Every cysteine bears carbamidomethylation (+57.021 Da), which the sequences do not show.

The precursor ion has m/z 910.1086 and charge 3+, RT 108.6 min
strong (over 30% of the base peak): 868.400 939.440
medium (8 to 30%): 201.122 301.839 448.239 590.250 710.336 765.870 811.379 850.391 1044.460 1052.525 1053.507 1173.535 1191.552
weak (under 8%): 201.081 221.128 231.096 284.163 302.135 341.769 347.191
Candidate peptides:
* SITEQGALDEFLATAELAGTDFTAEK, fairly high, 90%
Monoisotopic mass: 2727.3127 Da; Error: -3.2 ppm; Intensity explained: 75%; Backbone bonds with an ion: 9 of 25; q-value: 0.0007; Precursor neutral mass: 2727.304 Da
Peak assignments: 347.19 = y(3) +AEK | 448.24 = y(4) +T | 710.34 = y(6) +DF | 811.38 = y(7) +T | 868.40 = y(8) +G | 939.44 = y(9) +A | 1052.53 = y(10) +L | 201.12 = b(2) +SI | 1191.55 = b(11) | 850.39 = y(8)-H2O | 284.16 = b(3)-H2O | 1173.54 = b(11)-H2O | 231.10 = int. TE | 302.14 = int. TAE

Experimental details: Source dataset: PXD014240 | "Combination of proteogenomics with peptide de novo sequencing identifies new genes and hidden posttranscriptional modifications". The sample was taken from Sordaria macrospora. Sample details: strain: R19027 (wild type); genotype: wild type; genome: PRJNA391581; material: mycelium; time: 7 days; medium: BMM liquid medium; method: trypsin digestion, pH 8. The sample was digested using trypsin.